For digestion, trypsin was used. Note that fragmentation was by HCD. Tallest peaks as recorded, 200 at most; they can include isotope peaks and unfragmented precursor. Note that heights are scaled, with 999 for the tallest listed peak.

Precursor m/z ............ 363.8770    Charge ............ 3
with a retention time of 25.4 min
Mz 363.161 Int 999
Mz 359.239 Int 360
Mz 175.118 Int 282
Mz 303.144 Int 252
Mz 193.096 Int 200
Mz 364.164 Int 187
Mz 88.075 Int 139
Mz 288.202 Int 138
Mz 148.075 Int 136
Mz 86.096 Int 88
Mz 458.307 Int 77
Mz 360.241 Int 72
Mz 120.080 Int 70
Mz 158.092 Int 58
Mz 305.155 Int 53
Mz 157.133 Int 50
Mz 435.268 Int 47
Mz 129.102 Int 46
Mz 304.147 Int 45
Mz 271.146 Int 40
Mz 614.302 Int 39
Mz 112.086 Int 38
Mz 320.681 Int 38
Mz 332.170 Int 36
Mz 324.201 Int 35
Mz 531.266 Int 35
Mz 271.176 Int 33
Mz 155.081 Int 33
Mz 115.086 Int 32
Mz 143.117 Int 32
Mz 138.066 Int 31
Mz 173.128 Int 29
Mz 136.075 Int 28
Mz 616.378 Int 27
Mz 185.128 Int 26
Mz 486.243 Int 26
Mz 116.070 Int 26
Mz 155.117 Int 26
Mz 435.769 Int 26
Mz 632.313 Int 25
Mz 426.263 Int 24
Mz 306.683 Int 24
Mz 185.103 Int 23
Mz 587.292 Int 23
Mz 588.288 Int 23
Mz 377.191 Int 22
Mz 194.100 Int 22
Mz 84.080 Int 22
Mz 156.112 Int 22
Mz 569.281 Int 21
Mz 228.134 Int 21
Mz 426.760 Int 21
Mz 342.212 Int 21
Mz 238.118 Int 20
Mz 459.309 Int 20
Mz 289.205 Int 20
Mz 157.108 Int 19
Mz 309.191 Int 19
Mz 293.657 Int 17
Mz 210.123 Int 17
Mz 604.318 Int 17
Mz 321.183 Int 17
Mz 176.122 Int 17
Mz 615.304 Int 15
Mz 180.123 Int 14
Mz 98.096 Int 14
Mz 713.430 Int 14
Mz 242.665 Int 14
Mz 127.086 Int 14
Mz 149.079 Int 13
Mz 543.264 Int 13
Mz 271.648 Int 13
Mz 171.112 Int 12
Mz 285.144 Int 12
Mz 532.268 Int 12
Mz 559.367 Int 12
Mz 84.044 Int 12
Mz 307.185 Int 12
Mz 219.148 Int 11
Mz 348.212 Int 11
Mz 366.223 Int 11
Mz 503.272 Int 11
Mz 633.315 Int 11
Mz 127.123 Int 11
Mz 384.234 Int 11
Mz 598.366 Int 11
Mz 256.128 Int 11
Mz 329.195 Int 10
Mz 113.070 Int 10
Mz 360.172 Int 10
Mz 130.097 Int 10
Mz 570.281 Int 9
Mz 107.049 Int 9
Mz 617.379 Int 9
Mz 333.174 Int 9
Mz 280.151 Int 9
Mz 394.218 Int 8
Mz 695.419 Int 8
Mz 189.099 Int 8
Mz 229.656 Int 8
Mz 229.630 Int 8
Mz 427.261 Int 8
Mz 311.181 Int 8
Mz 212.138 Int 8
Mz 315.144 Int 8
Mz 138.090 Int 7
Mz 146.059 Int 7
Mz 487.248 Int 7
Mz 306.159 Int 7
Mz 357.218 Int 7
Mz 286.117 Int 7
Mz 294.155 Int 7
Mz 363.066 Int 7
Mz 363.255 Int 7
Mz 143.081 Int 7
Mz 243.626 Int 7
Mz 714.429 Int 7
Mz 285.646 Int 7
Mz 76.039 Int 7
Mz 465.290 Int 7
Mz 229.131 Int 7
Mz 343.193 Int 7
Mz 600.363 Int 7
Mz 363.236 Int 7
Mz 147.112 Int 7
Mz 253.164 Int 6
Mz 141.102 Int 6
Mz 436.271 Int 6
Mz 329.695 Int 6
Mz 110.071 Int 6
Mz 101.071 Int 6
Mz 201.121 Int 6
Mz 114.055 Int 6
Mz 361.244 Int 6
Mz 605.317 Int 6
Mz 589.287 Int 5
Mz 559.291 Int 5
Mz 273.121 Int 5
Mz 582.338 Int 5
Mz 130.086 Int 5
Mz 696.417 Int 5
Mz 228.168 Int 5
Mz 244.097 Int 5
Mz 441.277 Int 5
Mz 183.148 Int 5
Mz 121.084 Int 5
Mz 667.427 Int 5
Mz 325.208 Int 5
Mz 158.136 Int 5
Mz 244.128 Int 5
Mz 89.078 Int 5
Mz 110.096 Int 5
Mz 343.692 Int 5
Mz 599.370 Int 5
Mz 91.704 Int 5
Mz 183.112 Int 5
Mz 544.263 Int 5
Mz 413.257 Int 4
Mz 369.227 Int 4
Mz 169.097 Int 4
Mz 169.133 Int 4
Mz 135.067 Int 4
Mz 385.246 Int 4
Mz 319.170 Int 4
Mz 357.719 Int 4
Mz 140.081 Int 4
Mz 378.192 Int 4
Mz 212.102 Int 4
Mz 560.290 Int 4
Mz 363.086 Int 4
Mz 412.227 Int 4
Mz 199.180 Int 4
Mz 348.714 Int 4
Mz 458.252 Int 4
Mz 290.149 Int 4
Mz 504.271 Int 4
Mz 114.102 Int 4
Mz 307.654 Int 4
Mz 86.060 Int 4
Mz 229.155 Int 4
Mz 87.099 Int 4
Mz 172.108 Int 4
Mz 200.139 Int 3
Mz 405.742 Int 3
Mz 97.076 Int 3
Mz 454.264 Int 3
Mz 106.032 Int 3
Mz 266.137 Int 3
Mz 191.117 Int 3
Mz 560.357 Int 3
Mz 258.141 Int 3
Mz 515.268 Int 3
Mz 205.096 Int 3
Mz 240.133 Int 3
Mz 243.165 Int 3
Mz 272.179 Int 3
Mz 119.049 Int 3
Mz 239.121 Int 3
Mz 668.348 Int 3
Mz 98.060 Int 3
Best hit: (+57.02)-YRPGTVALR
Match confidence: probable
Alternative assignments: none
Chemical formula: C48H80N16O13
Calculated mass: 1088.6091 Da
Bonds covered: 8 of 8
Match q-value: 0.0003
Annotation: 86.096 = immonium L/I | 87.099 = immonium L/I isotope | 112.086 = immonium R-NH3 | 127.086 = internal-PG-CO | 136.075 = immonium Y | 143.117 = internal-VA-CO | 155.081 = internal-PG | 157.108 = y1-H2O+ | 157.133 = internal-AL-CO | 158.092 = y1-NH3+ | 158.136 = internal-AL-CO isotope | 171.112 = internal-VA | 173.128 = internal-TV-CO | 175.118 = y1+ | 176.122 = y1+ isotope | 180.123 = y3++ | 183.112 = internal-TV-H2O | 185.128 = internal-AL | 189.099 = b2++ | 193.096 = a1+ | 194.100 = a1+ isotope | 201.121 = internal-TV | 229.656 = y4++ | 238.118 = internal-PGT-H2O | 239.121 = internal-PGT-H2O isotope | 240.133 = internal-GTV-H2O | 256.128 = internal-PGT | 258.141 = internal-GTV | 266.137 = b4++ | 271.176 = y2-NH3+ | 272.179 = y2-NH3+ isotope | 288.202 = y2+ | 289.205 = y2+ isotope | 307.654 = b5-H2O++ | 311.181 = internal-RPG | 342.212 = y3-NH3+ | 348.212 = y7-H2O++ | 348.714 = y7-H2O++ isotope | 357.218 = y7++ | 357.719 = y7++ isotope | 359.239 = y3+ | 360.241 = y3+ isotope | 361.244 = y3+ 2nd isotope | 377.191 = b2+ | 378.192 = b2+ isotope | 385.246 = internal-TVAL | 412.227 = internal-RPGT | 426.263 = y8-H2O++ | 435.268 = y8++ | 435.769 = y8++ isotope | 436.271 = y8++ 2nd isotope | 441.277 = y4-NH3+ | 458.252 = b8++ | 458.307 = y4+ | 459.309 = y4+ isotope | 503.272 = a4+ | 504.271 = a4+ isotope | 531.266 = b4+ | 532.268 = b4+ isotope | 598.366 = y6-H2O+ | 599.370 = y6-H2O+ isotope | 604.318 = a5+ | 605.317 = a5+ isotope | 614.302 = b5-H2O+ | 615.304 = b5-H2O+ isotope | 616.378 = y6+ | 617.379 = y6+ isotope | 632.313 = b5+ | 633.315 = b5+ isotope | 695.419 = y7-H2O+ | 696.417 = y7-H2O+ isotope | 713.430 = y7+ | 714.429 = y7+ isotope